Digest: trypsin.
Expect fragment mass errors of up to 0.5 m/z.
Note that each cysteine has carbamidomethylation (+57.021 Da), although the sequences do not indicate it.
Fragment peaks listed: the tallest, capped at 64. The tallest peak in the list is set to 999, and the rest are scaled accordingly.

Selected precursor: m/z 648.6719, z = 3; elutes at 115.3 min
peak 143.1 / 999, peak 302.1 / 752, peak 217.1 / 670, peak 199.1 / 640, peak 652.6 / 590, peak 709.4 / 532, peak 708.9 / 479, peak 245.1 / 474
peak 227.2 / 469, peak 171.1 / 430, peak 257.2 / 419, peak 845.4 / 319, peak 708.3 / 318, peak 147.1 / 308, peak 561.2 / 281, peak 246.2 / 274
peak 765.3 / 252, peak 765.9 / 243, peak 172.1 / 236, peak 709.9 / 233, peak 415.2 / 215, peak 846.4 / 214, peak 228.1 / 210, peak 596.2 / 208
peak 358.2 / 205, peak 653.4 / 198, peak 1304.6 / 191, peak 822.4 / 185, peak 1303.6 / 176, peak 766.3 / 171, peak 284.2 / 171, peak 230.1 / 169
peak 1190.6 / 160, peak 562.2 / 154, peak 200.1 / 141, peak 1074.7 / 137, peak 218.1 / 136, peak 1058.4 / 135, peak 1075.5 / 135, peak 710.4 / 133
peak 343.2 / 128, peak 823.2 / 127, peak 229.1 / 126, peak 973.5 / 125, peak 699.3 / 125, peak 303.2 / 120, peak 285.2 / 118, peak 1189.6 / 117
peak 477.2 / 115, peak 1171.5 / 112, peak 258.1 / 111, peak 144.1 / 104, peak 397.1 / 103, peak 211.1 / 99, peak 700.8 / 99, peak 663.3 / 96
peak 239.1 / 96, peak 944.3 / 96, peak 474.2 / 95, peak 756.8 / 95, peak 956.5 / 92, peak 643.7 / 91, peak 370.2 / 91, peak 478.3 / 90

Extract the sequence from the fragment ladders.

The 3+ precursor ion, m/z 648.6719, has neutral mass 1942.994 Da.

y ladder from the C-terminus, baseline water + proton = 19.018:
y1 147.1: +128.1 = K/Q
y2 246.2: +99.1 = V
y4 474.2: +228.0 = perhaps D + L/I, or E + V, or M + P, or N + N (order unknown)
y5 561.2: +87.0 = S
y6 708.3: +147.1 = F
y7 845.4: +137.1 = H
y8 973.5: +128.1 = K/Q
y9 1074.7: +101.2 = T
y10 1189.6: +114.9 = D
y11 1303.6: +114.0 = N
Taking the last y ion from MH+ leaves 640.4 = unidentified residues

b ions read from the N-terminal end; the starting point is a proton (1.007):
b2 171.1: +170.1 = perhaps A + V, or G + L/I (order unknown)
b3 302.1: +131.0 = M
b4 415.2: +113.1 = L/I

Between the cleavages of b 415.2 and y 1303.6, by the precursor mass: 226.2 = perhaps E + P, or L/I + L/I (order unknown)

Result: [170.1 Da]ML[226.2 Da]NDT(K/Q)HFS[228.0 Da]V(K/Q), incomplete where a mass is shown. Each L may be isoleucine.

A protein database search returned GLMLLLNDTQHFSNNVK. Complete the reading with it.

170.1 Da is GL, whose residues add up to 170.106.
226.2 Da is LL, whose residues add up to 226.168.
228.0 Da is NN, whose residues add up to 228.086.
Calculated mass 1942.993 Da; observed 1942.994 Da.

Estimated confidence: 99%
Fragment matches:
| m/z | ion |
|---|---|
| 143.1 | a2 |
| 147.1 | y1 |
| 171.1 | b2 |
| 246.2 | y2 |
| 284.2 | b3-18 |
| 302.1 | b3 |
| 343.2 | y3-17 |
| 397.1 | b4-18 or y10(3+) |
| 415.2 | b4 |
| 474.2 | y4 |
| 561.2 | y5 |
| 652.6 | y11(2+) |
| 708.3 | y6 |
| 708.9 | y12(2+) |
| 765.3 | y13(2+) |
| 845.4 | y7 |
| 846.4 | y7 isotope |
| 944.3 | y16(2+) |
| 973.5 | y8 |
| 1074.7 | y9 |
| 1171.5 | y10-18 |
| 1189.6 | y10 |
| 1303.6 | y11 |